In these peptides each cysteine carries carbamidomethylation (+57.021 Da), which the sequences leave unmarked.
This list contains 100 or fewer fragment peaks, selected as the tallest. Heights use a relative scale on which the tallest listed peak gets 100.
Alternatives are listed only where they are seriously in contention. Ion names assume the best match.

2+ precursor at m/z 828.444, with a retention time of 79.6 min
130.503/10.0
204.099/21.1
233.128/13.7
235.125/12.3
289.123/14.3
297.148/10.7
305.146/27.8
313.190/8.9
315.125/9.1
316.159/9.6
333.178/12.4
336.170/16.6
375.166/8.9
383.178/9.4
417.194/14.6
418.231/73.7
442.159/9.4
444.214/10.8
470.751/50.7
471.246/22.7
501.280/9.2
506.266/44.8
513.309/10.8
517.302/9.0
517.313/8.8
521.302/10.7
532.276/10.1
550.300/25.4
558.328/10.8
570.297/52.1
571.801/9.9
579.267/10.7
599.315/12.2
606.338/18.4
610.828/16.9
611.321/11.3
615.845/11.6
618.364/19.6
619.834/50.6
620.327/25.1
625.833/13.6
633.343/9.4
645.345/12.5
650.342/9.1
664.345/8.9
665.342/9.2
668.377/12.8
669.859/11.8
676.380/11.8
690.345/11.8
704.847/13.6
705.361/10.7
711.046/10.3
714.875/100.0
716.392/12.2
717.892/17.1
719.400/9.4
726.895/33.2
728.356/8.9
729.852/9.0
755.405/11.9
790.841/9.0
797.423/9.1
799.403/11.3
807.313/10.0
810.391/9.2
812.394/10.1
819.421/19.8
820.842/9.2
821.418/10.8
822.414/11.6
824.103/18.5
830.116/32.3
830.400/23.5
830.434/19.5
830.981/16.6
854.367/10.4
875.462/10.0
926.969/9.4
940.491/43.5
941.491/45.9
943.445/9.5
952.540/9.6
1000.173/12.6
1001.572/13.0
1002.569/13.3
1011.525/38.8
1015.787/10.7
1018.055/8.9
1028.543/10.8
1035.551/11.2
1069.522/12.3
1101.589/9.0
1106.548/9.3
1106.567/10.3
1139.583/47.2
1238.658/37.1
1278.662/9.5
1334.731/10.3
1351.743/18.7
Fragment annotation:
- 204.099: y2
- 305.146: y3
- 418.231: y4
- 517.302: y5
- 645.345: y6
- 716.392: y7
- 1106.567: y10
- 336.170: b3
- 550.300: b5
- 664.345: b6
- 940.491: b8
- 470.751: b8^2
- 1011.525: b9
- 506.266: b9^2
- 1139.583: b10
- 570.297: b10^2
- 1238.658: b11
- 619.834: b11^2
- 1351.743: b12
- 676.380: b12^2
- 726.895: b13^2
- 755.405: b14^2
- 810.391: b7-NH3
- 610.828: b11-H2O^2
- 611.321: b11-NH3^2
- 1334.731: b12-NH3
- 717.892: b13-H2O^2
- 819.421: p-H2O^2
- 313.190: IAQ internal
- 690.345: PTTINY internal
- 941.491: b8 M+1
Suggested sequence: HPTTINYIAQVLTGQ 99%
Calculated monoisotopic mass: 1654.8679 Da
Explained intensity: 47%
Cleavages seen: 10 of 14
Measured neutral mass: 1654.873 Da
Peptide ends: one end was not made by the enzyme
Stretches of unproven order: H1-T3, T4-I5, Y7-I8

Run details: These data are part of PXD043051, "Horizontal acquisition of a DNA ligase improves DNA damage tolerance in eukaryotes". Species of origin: Adineta vaga. The digest was prepared with trypsin. Tandem mass spectra were obtained on timsTOF Pro.